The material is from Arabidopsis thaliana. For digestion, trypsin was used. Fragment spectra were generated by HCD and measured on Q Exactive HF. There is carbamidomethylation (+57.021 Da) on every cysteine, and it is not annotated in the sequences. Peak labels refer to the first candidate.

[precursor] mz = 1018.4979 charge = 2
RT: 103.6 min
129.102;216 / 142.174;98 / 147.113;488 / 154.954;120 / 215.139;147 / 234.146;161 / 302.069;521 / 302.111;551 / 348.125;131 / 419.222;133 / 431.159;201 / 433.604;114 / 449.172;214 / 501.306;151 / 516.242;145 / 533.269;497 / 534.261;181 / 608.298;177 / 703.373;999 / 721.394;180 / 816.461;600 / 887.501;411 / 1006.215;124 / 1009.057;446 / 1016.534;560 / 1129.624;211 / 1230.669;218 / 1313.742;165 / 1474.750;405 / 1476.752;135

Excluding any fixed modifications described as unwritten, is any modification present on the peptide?
The answer is yes: oxidation on M3.

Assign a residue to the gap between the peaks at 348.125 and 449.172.
The match is threonine (T): gap 101.047, residue mass 101.048.

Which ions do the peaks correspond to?
129.102 y1-H2O; 147.113 y1; 215.139 internal TL; 234.146 y2; 348.125 b3; 419.222 y4; 431.159 b4-H2O; 449.172 b4; 516.242 y5-NH3; 533.269 y5; 703.373 y7; 816.461 y8; 887.501 y9; 1016.534 y10; 1129.624 y11; 1230.669 y12; 1474.750 y14

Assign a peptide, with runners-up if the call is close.
AEM[Oxidation]TLDETLEALGLNANSK 99%

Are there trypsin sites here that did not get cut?
Missed sites: 0.

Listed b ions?
b3 and b4.